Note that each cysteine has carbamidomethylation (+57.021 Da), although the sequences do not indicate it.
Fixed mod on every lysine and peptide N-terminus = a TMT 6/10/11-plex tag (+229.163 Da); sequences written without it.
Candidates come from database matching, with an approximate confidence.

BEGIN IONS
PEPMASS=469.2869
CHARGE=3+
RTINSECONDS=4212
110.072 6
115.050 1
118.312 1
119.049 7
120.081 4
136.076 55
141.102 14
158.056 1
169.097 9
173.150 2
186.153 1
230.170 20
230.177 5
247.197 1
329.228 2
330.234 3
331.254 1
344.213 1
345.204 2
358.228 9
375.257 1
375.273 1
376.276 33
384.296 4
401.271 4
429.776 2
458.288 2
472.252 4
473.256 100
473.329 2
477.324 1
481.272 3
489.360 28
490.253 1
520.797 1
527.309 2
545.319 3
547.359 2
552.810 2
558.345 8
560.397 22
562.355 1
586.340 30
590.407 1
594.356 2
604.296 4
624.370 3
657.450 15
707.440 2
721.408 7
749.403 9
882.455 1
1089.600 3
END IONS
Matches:
1) QDLYPALK: 99%
PTMs: only the fixed ones; Chemical formula: C60[13C]8H110N12[15N]2O17; Theoretical neutral mass: 1404.8382 Da; Error: +0.4 ppm; Cleavages seen: 7 of 7; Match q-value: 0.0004; Organism: Homo sapiens; Observed mass: 1404.839 Da
Explained peaks:
376.276: y1
489.360: y2
560.397: y3
657.450: y4
329.228: y4^2
358.228: b1
473.256: b2
586.340: b3
749.403: b4
330.234: a1
558.345: a3
721.408: a4
141.102: PA-CO internal
169.097: PA internal
136.076: Imm-Y
230.170: intact tag

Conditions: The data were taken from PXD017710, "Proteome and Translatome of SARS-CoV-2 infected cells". The sample was sourced from Homo sapiens. Experimental condition: run type: fraction series; material: cells; fraction: 5. Cleaved with trypsin. The instrument was Q Exactive HF, and the fragmentation method was HCD.